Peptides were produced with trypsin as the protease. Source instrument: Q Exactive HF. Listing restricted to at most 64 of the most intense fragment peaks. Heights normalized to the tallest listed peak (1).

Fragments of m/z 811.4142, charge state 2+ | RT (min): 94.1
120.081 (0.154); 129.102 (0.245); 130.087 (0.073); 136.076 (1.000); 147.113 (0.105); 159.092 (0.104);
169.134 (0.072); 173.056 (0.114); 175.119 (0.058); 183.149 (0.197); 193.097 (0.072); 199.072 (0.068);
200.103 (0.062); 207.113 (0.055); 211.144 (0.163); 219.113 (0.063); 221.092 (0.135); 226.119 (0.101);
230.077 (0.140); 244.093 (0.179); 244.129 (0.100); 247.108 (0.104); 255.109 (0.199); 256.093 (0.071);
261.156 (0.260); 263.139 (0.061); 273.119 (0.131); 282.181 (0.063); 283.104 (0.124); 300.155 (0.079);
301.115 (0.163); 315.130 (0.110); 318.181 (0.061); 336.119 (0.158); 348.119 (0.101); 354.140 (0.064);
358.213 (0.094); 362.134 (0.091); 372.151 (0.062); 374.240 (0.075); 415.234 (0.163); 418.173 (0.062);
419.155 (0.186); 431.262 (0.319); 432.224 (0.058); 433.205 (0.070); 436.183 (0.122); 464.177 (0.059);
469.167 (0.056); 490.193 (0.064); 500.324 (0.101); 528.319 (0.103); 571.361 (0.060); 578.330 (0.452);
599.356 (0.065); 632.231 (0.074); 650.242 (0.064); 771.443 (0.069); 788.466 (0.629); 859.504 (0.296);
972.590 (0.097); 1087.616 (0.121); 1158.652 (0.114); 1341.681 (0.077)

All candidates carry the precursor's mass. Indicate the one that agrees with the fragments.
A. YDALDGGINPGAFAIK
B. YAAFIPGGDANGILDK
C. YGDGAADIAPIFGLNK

(C)
Matched ions (b and y): 1 for A, 1 for B and 14 for C.

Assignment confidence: 99%
Marked peaks: 120.08 -> immonium F, 129.10 -> y1-H2O, 130.09 -> y1-NH3, 136.08 -> immonium Y, 147.11 -> y1, 173.06 -> GD internal, 183.15 -> PI-CO internal, 193.10 -> a2, 200.10 -> GAA internal, 211.14 -> PI internal, 221.09 -> b2, 230.08 -> GDG internal, 244.09 -> DGA internal, 244.13 -> y2-NH3, 261.16 -> y2, 282.18 -> IAP internal, 300.16 -> ADI internal, 301.12 -> GDGA internal, 315.13 -> DGAA internal, 318.18 -> IFG internal, 336.12 -> b3, 358.21 -> PIF internal, 374.24 -> y3, 415.23 -> PIFG internal, 431.26 -> y4, 432.22 -> FGLN internal, 436.18 -> a5, 464.18 -> b5, 528.32 -> PIFGL internal, 578.33 -> y5, 632.23 -> b7-H2O, 650.24 -> b7, 771.44 -> y7-NH3, 788.47 -> y7, 859.50 -> y8, 972.59 -> y9, 1087.62 -> y10, 1158.65 -> y11